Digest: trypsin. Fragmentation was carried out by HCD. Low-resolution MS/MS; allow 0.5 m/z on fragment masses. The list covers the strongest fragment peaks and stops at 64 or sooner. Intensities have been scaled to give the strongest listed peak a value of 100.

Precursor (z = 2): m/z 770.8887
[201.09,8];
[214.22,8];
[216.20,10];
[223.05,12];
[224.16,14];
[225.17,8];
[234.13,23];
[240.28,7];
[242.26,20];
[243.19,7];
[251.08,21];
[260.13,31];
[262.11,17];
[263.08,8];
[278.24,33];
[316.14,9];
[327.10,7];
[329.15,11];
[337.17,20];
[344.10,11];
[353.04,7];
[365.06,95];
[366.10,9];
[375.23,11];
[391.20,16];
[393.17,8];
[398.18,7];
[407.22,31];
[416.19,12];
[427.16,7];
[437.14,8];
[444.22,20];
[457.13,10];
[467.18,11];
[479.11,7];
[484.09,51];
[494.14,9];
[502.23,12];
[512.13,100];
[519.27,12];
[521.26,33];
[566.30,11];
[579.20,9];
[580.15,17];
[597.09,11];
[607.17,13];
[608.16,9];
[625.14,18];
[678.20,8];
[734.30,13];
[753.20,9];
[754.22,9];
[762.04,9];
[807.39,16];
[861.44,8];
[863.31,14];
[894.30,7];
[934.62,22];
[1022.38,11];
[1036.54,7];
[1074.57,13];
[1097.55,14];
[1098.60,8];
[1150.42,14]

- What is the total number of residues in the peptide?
  The peptide is 13 residues long.

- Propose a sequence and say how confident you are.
  KLSDYAESQQLMK 0.99

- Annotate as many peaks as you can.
  a2	214.22
b2-H2O	224.16
b2	242.26
y2-H2O	260.13
y2	278.24
b3	329.15
y3	391.20
a4	416.19
b4-NH3	427.16
b4	444.22
y4-NH3	502.23
b9(2+)	512.13
y4	519.27
a5	579.20
b5	607.17
b6	678.20
y6	734.30
p-H2O(2+)	762.04
b7	807.39
y7	863.31
b8	894.30
y8	934.62
b9	1022.38
y9	1097.55
y9+i	1098.60
b10	1150.42

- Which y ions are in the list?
  y2, y3, y4, y6, y7, y8 and y9.

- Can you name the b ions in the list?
  b2, b3, b4, b5, b6, b7, b8, b9 and b10.